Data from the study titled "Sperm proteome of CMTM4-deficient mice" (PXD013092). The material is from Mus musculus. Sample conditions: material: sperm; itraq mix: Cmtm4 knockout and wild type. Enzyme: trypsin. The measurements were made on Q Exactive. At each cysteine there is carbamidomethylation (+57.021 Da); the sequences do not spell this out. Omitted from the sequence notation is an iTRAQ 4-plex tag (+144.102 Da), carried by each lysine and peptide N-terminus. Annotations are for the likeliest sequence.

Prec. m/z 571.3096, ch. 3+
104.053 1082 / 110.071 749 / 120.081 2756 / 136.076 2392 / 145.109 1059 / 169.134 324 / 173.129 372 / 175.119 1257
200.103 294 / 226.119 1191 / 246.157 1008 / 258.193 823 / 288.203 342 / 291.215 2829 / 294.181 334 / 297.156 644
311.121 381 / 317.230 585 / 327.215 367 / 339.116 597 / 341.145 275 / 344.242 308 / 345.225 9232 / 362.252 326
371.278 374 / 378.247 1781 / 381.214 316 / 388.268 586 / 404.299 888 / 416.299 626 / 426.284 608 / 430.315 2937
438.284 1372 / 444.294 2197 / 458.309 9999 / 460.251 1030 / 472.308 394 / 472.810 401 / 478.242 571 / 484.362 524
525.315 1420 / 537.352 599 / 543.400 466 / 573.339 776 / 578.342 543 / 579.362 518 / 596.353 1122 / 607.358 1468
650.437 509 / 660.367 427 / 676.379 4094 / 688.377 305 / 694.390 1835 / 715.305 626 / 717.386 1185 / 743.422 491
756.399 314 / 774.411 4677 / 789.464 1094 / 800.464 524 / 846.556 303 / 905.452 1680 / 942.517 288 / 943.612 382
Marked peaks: 104.053 (imm(M)), 136.076 (imm(Y)), 145.109 (whole tag), 175.119 (y1), 258.193 (b1), 288.203 (y2), 317.230 (a2), 327.215 (b2-H2O), 345.225 (b2), 416.299 (a3), 426.284 (b3-H2O), 444.294 (b3), 460.251 (y4), 573.339 (y5), 579.362 (a4), 607.358 (b4), 660.367 (y6), 676.379 (b5-H2O), 694.390 (b5), 717.386 (y7), 756.399 (y8-H2O), 774.411 (y8), 789.464 (b6-H2O), 905.452 (y9)
Proposed sequence: ISVYSIMGGSIDGLR
How sure: very strong, 99%
Modifications: only the fixed ones
Chemical formula: C72[13C]3H126N19[15N]O23S
Precursor mass error: -1.6 ppm
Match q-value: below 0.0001
Taxon: Mus musculus
Order not shown by the fragments: D12-G13